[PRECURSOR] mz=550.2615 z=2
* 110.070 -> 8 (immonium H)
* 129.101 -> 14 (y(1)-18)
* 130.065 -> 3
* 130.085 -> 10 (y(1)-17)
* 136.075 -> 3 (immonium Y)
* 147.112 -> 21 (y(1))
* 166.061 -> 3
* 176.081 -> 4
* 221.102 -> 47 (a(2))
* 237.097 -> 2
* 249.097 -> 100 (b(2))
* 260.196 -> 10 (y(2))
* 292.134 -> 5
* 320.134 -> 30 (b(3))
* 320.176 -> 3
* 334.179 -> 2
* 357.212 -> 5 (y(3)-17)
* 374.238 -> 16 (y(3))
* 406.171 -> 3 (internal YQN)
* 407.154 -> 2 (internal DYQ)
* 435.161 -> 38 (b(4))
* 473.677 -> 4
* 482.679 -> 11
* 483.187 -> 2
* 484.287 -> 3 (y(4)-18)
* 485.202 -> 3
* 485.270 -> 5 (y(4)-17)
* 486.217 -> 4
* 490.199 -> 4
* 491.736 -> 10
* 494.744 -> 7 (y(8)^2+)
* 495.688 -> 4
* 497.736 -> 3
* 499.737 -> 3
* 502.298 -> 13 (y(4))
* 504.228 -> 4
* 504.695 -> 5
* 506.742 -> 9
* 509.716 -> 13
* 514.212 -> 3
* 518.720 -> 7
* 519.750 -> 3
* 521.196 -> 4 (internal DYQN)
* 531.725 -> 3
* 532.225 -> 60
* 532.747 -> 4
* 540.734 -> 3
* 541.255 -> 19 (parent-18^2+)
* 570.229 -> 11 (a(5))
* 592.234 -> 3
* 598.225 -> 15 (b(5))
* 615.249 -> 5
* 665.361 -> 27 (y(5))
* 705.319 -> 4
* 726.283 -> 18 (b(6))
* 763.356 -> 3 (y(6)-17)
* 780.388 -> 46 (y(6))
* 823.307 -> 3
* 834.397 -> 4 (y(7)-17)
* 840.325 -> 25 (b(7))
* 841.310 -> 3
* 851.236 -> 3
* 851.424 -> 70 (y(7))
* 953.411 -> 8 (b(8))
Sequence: [Gln->pyro-Glu]-QHADYQNLK [99%]
Chemical formula: C48H70N14O16
Bonds covered: 8 of 8
Precursor neutral mass: 1098.508 Da
Residues whose order the peaks leave open: none

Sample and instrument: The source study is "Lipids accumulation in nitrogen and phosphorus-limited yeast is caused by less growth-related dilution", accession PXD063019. Species listed for the study: Yarrowia lipolytica and Rhodotorula toruloides. Sample details: strain: IFO0880; material: cells; method: label-free data-dependent acquisition, Orbitrap Fusion Lumos. Protease for the digest: trypsin. Fragmented using HCD.